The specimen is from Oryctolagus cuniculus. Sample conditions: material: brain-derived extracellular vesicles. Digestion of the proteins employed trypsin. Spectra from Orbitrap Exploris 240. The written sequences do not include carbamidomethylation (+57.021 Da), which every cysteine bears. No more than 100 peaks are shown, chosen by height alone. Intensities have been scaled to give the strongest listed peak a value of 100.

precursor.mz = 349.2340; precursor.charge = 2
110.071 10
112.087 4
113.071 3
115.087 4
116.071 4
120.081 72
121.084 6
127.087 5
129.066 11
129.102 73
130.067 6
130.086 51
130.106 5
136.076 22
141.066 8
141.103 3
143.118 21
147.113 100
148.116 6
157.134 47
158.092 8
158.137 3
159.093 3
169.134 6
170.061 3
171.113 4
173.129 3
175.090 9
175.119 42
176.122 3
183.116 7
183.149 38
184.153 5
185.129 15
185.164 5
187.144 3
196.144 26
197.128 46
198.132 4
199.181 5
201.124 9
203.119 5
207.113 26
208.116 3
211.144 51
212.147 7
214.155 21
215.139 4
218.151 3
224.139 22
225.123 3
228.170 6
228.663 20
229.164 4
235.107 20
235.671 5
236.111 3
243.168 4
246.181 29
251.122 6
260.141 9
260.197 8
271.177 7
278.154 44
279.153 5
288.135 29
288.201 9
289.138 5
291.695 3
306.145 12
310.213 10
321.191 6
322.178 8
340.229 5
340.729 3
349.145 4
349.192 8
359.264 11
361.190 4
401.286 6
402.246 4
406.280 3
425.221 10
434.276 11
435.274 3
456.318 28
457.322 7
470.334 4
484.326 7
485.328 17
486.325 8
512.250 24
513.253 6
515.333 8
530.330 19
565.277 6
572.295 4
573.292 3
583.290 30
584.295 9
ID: AGIPVLK
Certainty: 0.95
Molecular formula: C33H60N8O8
Precursor error: +0.1 ppm
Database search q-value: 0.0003
Order not shown by the fragments: A1-G2
Matched peaks: 147.11 y1 | 260.20 y2 | 359.26 y3 | 456.32 y4 | 228.66 y4^2+ | 129.07 b2 | 129.10 y1-H2O | 130.09 y1-NH3 | 243.17 y2-NH3 | 224.14 b3-H2O | 321.19 b4-H2O | 214.16 a3 | 340.23 precursor-H2O^2+ | 310.21 IPV internal | 130.11 y1-H2O isotope | 148.12 y1 isotope | 229.16 y4^2+ isotope | 340.73 precursor-H2O^2+ isotope | 457.32 y4 isotope